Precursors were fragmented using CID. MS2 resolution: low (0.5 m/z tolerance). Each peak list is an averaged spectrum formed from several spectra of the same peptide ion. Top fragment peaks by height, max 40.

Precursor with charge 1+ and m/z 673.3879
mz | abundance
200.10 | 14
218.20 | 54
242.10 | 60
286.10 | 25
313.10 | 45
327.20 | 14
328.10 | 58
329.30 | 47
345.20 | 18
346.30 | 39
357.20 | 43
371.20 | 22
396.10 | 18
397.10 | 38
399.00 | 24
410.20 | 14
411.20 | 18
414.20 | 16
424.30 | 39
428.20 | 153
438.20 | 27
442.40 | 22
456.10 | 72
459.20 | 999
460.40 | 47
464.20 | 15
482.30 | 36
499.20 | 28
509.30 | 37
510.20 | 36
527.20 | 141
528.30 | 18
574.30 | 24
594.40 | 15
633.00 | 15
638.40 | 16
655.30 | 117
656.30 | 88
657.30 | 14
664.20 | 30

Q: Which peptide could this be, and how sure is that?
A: VDLAGAK (confidence 99%)

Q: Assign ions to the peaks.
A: [(459.20, "y5"), (527.20, "b6"), (428.20, "a5"), (655.30, "precursor-18"), (460.40, "y5 isotope"), (528.30, "b6 isotope")]

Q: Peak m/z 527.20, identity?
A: The identity of the m/z 527.20 peak is b6: the first 6 residues (VDLAGA), charge 1+.

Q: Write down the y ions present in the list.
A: y5.

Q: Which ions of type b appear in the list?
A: b6.